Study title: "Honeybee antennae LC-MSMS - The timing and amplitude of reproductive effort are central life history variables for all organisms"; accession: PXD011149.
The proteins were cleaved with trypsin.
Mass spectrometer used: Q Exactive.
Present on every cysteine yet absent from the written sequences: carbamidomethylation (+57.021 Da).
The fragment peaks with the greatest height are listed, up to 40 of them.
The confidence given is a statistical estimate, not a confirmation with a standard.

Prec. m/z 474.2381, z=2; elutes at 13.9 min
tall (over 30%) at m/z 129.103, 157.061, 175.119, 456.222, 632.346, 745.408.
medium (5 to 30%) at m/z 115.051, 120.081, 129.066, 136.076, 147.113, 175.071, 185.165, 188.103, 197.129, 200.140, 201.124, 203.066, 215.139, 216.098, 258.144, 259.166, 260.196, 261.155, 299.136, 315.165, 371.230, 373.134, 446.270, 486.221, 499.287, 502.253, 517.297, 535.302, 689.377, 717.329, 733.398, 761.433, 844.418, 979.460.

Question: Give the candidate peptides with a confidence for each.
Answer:
1. SDLDEQLK	98%

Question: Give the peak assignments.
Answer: 147.113: y1 | 260.196: y2 | 517.297: y4 | 745.408: y6 | 203.066: b2 | 129.103: y1-H2O | 371.230: y3-NH3 | 499.287: y4-H2O | 175.071: a2 | 373.134: internal DEQ | 486.221: internal LDEQ

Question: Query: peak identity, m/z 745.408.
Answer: mz=745.408; ion=y6; description=the last 6 residues (LDEQLK), charge 1+